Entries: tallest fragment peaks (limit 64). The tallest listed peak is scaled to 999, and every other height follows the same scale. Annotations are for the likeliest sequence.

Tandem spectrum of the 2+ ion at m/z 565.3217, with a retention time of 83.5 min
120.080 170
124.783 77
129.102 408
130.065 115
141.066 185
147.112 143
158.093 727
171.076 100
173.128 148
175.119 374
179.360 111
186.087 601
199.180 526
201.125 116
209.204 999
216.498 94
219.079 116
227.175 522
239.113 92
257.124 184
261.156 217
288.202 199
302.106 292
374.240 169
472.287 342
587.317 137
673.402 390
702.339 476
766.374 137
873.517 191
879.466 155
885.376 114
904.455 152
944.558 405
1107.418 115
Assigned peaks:
147.112	y1 +K
261.156	y2 +N
374.240	y3 +L
673.402	y5 +WL
873.517	y7 +TV
944.558	y8 +A
186.087	b2 +NA
257.124	b3 +A
129.102	y1-H2O
239.113	b3-H2O
158.093	a2
Best match: NAATVWLLNK (near certain)
Modifications: none
Formula: C52H84N14O14
Calculated monoisotopic mass: 1128.6291 Da
Precursor mass error: -0.3 ppm
Explained intensity: 38%
Precursor neutral mass: 1128.629 Da
Looks chimeric with: ATLIHDDIIDDSPLR/3 at m/z 565.30, with y1 175.119, y2 288.202, y4 472.287, y5 587.317, y6 702.339, b7 766.374

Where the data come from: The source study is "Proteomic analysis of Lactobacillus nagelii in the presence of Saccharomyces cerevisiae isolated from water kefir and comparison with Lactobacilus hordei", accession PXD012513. The sample: organism: Liquorilactobacillus hordei; strain: TMW 1.1822; material: whole culture cells; treatment: none (single culture); time: 10 hour; medium: water kefir medium. Protein cleavage by trypsin. Acquisition details: instrument Q Exactive HF, fragmentation HCD.